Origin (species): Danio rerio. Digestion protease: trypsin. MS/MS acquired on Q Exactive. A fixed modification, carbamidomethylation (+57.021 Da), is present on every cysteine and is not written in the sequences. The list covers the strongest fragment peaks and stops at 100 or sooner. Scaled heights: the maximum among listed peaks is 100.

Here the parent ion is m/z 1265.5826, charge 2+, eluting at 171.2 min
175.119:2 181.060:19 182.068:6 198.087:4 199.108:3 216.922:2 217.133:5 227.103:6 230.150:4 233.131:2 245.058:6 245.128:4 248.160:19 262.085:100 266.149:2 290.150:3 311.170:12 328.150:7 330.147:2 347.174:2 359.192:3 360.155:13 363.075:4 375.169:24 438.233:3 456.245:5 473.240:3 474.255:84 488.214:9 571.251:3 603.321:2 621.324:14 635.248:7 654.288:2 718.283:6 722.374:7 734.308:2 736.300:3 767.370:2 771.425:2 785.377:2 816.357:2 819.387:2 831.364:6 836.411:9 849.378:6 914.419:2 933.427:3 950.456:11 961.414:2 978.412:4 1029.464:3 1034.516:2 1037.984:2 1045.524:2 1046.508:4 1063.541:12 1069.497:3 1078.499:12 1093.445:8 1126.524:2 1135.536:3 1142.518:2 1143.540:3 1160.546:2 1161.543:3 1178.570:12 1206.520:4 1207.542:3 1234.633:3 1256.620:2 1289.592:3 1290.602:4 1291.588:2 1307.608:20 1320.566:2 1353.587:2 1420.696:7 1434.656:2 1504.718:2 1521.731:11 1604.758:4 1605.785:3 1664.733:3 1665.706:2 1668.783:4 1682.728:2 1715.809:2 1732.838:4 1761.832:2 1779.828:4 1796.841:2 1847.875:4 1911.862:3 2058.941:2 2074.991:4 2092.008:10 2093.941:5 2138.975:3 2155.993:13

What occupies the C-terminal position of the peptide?
Lysine, written K.

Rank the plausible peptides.
NM(ox)IPFDQM(ox)TIEDLNNTFPETK 0.99

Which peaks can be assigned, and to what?
198.087 [b2-CH4SO], 199.108 [internal PE-CO], 217.133 [internal PF-CO], 227.103 [internal PE], 230.150 [y2-H2O], 245.058 [b2-NH3], 245.128 [internal PF], 248.160 [y2], 262.085 [b2], 311.170 [b3-CH4SO], 328.150 [internal PET], 347.174 [a3], 359.192 [y3-H2O], 360.155 [internal PFD], 375.169 [b3], 456.245 [y4-H2O], 473.240 [internal IPFD], 474.255 [y4], 488.214 [internal PFDQ], 603.321 [y5-H2O], 621.324 [y5], 635.248 [internal PFDQM(ox)], 722.374 [y6], 736.300 [internal PFDQM(ox)T], 819.387 [y7-NH3], 836.411 [y7], 933.427 [y8-NH3], 950.456 [y8], 1045.524 [y9-H2O], 1046.508 [y9-NH3], 1063.541 [y9], 1069.497 [y18-H2O^2], 1078.499 [y18^2], 1093.445 [b9-NH3], 1126.524 [y19-NH3^2], 1160.546 [y10-H2O], 1161.543 [y10-NH3], 1178.570 [y10], 1206.520 [b10-NH3], 1289.592 [y11-H2O], 1290.602 [y11-H2O M+1], 1307.608 [y11], 1420.696 [y12], 1504.718 [y13-NH3], 1521.731 [y13], 1668.783 [y14], 1732.838 [y15-CH4SO], 1779.828 [y15-NH3], 1796.841 [y15], 1847.875 [y16-CH4SO], 1911.862 [y16], 2058.941 [y17], 2138.975 [y18-NH3], 2155.993 [y18]

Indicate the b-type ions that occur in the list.
b2 and b3.

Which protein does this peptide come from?
ATP synthase subunit d, mitochondrial (atp5pd, Q6PC77), residues 124 to 144.

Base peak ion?
It is b2 at m/z 262.085: the first 2 residues (NM), charge 1+.

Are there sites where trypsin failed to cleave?
There are none.